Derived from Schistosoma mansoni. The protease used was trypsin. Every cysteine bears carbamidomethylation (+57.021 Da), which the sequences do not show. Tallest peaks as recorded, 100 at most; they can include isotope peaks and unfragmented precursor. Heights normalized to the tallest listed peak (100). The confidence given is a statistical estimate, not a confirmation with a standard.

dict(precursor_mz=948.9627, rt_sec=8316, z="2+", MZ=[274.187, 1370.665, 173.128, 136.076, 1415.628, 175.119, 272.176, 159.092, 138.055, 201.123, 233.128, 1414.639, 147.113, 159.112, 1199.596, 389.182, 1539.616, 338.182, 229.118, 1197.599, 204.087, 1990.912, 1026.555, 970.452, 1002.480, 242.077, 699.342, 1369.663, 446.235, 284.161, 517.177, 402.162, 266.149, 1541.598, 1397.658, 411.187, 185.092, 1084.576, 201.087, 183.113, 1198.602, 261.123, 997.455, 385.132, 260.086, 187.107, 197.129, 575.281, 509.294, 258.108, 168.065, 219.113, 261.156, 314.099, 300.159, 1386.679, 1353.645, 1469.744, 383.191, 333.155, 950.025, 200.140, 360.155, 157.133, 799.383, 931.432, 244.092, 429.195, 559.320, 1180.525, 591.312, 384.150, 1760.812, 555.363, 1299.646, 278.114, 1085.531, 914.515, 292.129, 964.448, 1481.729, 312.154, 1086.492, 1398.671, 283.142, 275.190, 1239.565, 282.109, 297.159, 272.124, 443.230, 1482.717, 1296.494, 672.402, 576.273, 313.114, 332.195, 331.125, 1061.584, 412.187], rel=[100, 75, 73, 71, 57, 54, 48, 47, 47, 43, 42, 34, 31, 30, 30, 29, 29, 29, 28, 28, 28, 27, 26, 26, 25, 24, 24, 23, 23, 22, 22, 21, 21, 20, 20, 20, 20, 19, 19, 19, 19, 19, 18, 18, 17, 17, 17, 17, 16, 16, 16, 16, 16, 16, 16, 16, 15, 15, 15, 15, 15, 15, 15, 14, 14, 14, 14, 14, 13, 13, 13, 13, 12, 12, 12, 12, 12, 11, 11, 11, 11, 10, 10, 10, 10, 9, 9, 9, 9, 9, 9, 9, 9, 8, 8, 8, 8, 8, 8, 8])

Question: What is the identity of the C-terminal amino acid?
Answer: Arginine (R)

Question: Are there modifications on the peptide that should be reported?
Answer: None.

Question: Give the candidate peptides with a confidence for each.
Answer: EALDVGDNGPEQLLGDVR - fairly high

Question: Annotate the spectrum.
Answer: 175.119 [y1], 201.087 [b2], 274.187 [y2], 275.190 [y2 M+1], 411.187 [b4-H2O], 412.187 [b4-H2O M+1], 429.195 [b4], 446.235 [y4], 559.320 [y5], 672.402 [y6], 1026.555 [y9], 1369.663 [y13]

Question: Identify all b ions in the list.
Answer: b2 and b4.